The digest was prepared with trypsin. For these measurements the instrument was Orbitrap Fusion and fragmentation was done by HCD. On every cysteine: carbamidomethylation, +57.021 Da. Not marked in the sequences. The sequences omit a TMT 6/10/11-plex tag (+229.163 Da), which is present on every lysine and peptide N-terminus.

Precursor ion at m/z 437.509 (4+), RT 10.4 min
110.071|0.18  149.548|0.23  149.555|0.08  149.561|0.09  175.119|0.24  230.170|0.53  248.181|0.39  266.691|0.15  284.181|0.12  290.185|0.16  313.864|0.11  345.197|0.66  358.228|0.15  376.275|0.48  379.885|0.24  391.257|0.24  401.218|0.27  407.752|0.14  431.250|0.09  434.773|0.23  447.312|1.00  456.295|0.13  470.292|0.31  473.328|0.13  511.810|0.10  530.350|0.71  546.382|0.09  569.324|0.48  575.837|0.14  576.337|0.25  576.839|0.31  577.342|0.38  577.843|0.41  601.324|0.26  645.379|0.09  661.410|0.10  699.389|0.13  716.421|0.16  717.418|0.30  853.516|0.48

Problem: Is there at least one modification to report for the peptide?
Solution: Yes, namely oxidation on M6.

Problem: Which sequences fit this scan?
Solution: KGHSAM[Oxidation]DVAK (prob. 0.99)

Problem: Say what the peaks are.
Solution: 376.275 -> y1, 447.312 -> y2, 546.382 -> y3, 661.410 -> y4, 391.257 -> b3²⁺, 434.773 -> b4²⁺, 290.185 -> b4³⁺, 470.292 -> b5²⁺, 313.864 -> b5³⁺, 601.324 -> b7²⁺, 401.218 -> b7³⁺, 110.071 -> imm(H), 230.170 -> cleaved tag

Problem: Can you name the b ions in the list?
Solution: b3, b4, b5 and b7.

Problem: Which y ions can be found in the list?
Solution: y1, y2, y3 and y4.

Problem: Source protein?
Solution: Ankyrin repeat and EF-hand domain-containing protein 1 (ANKEF1, Q9NU02), residues 623 to 632.

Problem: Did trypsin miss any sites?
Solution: Yes, 1; the enzyme did not cut after K1.